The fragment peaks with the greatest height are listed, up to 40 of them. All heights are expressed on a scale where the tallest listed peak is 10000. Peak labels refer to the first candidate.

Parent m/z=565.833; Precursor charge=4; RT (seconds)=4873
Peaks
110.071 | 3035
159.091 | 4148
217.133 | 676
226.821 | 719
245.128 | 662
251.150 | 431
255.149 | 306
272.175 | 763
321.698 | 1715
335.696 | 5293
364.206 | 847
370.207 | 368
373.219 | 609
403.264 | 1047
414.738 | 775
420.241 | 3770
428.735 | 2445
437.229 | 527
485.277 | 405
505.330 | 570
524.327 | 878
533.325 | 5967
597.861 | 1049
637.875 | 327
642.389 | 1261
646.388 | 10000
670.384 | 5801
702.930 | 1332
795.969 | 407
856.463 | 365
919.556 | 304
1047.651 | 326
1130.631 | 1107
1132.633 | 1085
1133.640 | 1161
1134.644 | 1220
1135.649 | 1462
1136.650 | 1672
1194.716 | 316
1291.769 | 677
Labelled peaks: y8++ (646.388) | b2 (533.325) | b3 (670.384) | b3++ (335.696) | immonium W (159.091) | b1 (420.241) | immonium H (110.071) | b4++ (428.735) | y9++ (702.930) | a3 (642.389) | y7++ (597.861) | y4++ (403.264) | y6++ (524.327) | y8 (1291.769) | internal PF-CO (217.133) | internal PF (245.128) | y3 (373.219) | a2 (505.330) | internal LHW (437.229) | internal LH (251.150) | y10++ (795.969) | b5++ (485.277) | b4 (856.463) | y8-NH3++ (637.875) | y6 (1047.651) | y7 (1194.716) | internal PFIEK(tmtpro) (919.556)
Candidate sequences:
1. (tmtpro)-DLHWIPFIEK(tmtpro)PTR 0.99
PTMs: a TMTpro tag on the N-terminus and a TMTpro tag on K10; Formula: C95[13C]14H168N22[15N]4O25; Calculated mass: 2259.3025 Da; Explained intensity: 80%; Protein: Conserved hypothetical membrane protein (Bd2441, Q6MKF3); Residues: 160-172; Taxon: Bdellovibrio bacteriovorus; Observed mass: 2259.303 Da; Order not shown by the fragments: I8-E9, P11-R13

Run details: Sample species: Bdellovibrio bacteriovorus HD100. The sample: strain: HD100 and K-12 MG1655; material: cell pellet; genotype: wild type; medium: Ca/HEPES buffer. The enzyme used for digestion was trypsin. The experiment used Orbitrap Fusion Lumos as its mass spectrometer.